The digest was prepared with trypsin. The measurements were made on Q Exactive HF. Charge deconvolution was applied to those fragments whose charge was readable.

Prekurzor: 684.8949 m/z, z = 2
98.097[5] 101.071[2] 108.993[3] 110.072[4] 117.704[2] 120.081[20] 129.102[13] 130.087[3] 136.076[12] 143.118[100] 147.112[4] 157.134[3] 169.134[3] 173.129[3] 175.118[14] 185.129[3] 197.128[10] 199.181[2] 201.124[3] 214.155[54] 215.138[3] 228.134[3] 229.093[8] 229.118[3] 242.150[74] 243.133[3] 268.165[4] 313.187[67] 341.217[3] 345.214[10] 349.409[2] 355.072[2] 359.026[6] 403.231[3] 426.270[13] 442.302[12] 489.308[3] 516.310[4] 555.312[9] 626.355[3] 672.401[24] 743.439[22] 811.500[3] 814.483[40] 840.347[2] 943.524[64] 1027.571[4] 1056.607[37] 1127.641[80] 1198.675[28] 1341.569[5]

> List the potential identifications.
[+57.0215]-IAALEAAGVIVER (85%)

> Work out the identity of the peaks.
175.118 y1 +R, 403.231 y3 +VE, 516.310 y4 +I, 672.401 y6 +GV, 743.439 y7 +A, 814.483 y8 +A, 943.524 y9 +E, 1056.607 y10 +L, 1127.641 y11 +A, 1198.675 y12 +A, 242.150 b2 +[+57.0215]-IA, 313.187 b3 +A, 426.270 b4 +L, 555.312 b5 +E, 626.355 b6 +A, 143.118 a1, 214.155 a2, 157.134 internal AL-CO, 185.129 internal AL, 201.124 internal VE-CO, 215.138 internal LE-CO, 228.134 internal AGV, 229.118 internal VE, 243.133 internal LE, 341.217 internal AGVI

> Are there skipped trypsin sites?
There are none.

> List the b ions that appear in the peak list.
b2, b3, b4, b5 and b6.

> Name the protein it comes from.
Succinate--CoA ligase [ADP-forming] subunit alpha, mitochondrial (BJF96_g9706, A0A2J8DGA1), residues 303 to 315.

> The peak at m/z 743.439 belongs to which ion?
The signal at m/z 743.439 corresponds to y7, namely the last 7 residues (AGVIVER), charge 1+.